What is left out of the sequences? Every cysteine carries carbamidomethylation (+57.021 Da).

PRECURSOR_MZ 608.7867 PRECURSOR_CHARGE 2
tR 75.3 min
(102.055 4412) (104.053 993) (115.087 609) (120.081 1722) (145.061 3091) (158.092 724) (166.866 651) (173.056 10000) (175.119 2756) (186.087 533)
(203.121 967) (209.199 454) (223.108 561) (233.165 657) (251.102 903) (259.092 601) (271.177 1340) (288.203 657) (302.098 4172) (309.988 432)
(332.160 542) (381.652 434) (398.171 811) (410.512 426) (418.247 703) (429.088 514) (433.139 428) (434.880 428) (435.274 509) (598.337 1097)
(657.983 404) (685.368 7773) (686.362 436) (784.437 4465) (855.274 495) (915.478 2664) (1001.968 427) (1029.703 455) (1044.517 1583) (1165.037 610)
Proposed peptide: (carb)-EEMVSYFLR, probability 0.99
Mass error: -0.5 ppm
Cleavages seen: 8 of 8
Taxon: Homo sapiens
Measured neutral mass: 1215.559 Da
Order not fixed by the main ion series: none
Peak annotations: y1 175.119 | y2 288.203 | y3 435.274 | y4 598.337 | y5 685.368 | y6 784.437 | y7 915.478 | y8 1044.517 | b1 173.056 | b2 302.098 | b3 433.139 | y1-NH3 158.092 | y2-NH3 271.177 | y3-NH3 418.247 | a1 145.061 | internal SY-CO 223.108 | internal SY 251.102 | internal SYF 398.171 | immonium E 102.055 | immonium M 104.053 | immonium F 120.081

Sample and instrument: Origin (species): Homo sapiens. Conditions of this sample: clinical group: histologically normal; time: adult; material: CD4+ T cells; extract: basic reversed-phase peptide fractionation; method: basic reversed-phase fractionation, LTQ Orbitrap Velos; fraction: 21. The proteins were cleaved with trypsin. Precursor fragmentation: HCD.